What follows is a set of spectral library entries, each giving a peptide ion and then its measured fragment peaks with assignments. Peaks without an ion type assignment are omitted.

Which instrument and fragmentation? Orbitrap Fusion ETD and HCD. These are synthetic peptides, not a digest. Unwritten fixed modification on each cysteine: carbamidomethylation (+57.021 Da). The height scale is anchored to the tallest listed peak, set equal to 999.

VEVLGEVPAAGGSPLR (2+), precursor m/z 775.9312
175.118	20	y1
187.071	17	internal-GE
201.123	116	a2
229.118	316	b2
286.139	58	internal-GEV
300.156	52	internal-LGE
328.186	217	b3
399.223	104	internal-EVLG
441.273	17	b4
462.767	17	y10++
470.299	24	a5
498.292	46	b5
586.331	54	y6
599.332	18	a6
627.335	86	b6
657.365	45	y7
825.457	999	y9
924.521	174	y10
1053.568	72	y11
1110.590	366	y12
1223.656	131	y13
1322.758	16	y14
Est. probability: 0.99

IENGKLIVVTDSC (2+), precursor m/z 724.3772
133.043	179	immonium C(cam)
179.048	999	y1
201.124	102	internal-VT
215.139	475	a2
217.082	80	internal-TD
243.133	535	b2
248.070	103	y2-H2O
266.080	936	y2
363.096	209	y3-H2O
381.107	86	y3
464.145	214	y4-H2O
482.155	196	y4
542.293	115	b5
581.225	198	y5
637.359	71	b6-H2O
655.377	267	b6
768.458	277	b7
867.537	442	b8
966.604	242	b9
Est. probability: 0.99

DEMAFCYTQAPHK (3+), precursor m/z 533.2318
102.055	187	immonium E
104.053	221	immonium M
110.071	444	immonium H
120.081	773	immonium F
129.102	470	y1-H2O
133.043	222	immonium C(cam)
136.076	427	immonium Y
147.112	345	y1
191.117	210	y3++
217.082	999	a2
235.117	163	internal-PH
245.076	901	b2
284.169	181	y2
308.106	176	internal-FC
381.223	515	y3
452.262	311	y4
502.734	400	y8++
576.272	352	y9++
611.784	230	y10++
677.304	285	y11++
681.367	602	y6
844.429	692	y7
1004.461	486	y8
Est. probability: 0.99

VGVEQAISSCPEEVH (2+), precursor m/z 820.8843
110.071	75	immonium H
129.102	219	a2
156.077	389	y1
157.096	142	b2
200.103	64	internal-QA
227.102	62	internal-PE
229.118	66	internal-VE
240.097	76	internal-EQ-H2O
255.145	191	y2
256.165	180	b3
258.108	83	internal-EQ
286.139	70	internal-GVE
311.134	85	internal-EQA-H2O
313.188	53	internal-QAI
329.146	68	internal-EQA
356.147	292	internal-PEE
367.198	59	b4-H2O
384.187	83	y3
385.208	206	b4
455.215	205	internal-PEEV
584.303	178	b6
610.283	542	y5
770.309	176	y6
857.339	309	y7
944.377	999	y8
1057.459	510	y9
Est. probability: 0.99